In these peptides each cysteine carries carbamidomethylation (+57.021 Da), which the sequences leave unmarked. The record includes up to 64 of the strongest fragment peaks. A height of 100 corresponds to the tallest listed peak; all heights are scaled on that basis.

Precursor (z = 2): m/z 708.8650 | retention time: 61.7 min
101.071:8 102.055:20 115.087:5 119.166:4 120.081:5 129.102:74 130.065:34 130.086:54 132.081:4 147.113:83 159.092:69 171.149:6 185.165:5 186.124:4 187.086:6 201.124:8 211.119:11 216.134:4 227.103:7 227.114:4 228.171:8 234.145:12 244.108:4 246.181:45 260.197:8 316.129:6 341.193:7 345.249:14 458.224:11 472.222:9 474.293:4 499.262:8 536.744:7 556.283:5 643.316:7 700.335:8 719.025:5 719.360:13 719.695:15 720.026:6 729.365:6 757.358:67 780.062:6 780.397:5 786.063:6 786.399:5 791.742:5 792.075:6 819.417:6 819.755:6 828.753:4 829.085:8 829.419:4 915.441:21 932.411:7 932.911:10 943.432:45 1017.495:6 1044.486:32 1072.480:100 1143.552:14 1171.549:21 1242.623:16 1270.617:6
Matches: {"[Acetyl]-AARSAGSGGWEVVK": "high, 99%"}
Modifications: acetylation on the N-terminus; Precursor error: -0.2 ppm; Intensity explained: 74%; Bonds covered: 10 of 13; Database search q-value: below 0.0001; Measured neutral mass: 1415.715 Da; Residues the ladder does not order: A1-R3, S4-A5
Annotated peaks: immonium E = 102.055 | y1-H2O = 129.102 | y1-NH3 = 130.086 | y1 = 147.113 | immonium W = 159.092 | y2-H2O = 228.171 | int GW = 244.108 | y2 = 246.181 | int WE = 316.129 | b3 = 341.193 | y3 = 345.249 | b10++ = 472.222 | y4 = 474.293 | b5 = 499.262 | b11++ = 536.744 | b6 = 556.283 | b7 = 643.316 | b8 = 700.335 | a9 = 729.365 | b9 = 757.358 | a10 = 915.441 | b10 = 943.432 | a11 = 1044.486 | b11 = 1072.480 | a12 = 1143.552 | b12 = 1171.549 | a13 = 1242.623 | b13 = 1270.617

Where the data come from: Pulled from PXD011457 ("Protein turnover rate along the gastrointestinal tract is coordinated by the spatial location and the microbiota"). The sample derives from Mus musculus. The sample: fraction: SAX fraction pH 11. The proteins underwent trypsin digestion. Note that fragmentation was by HCD.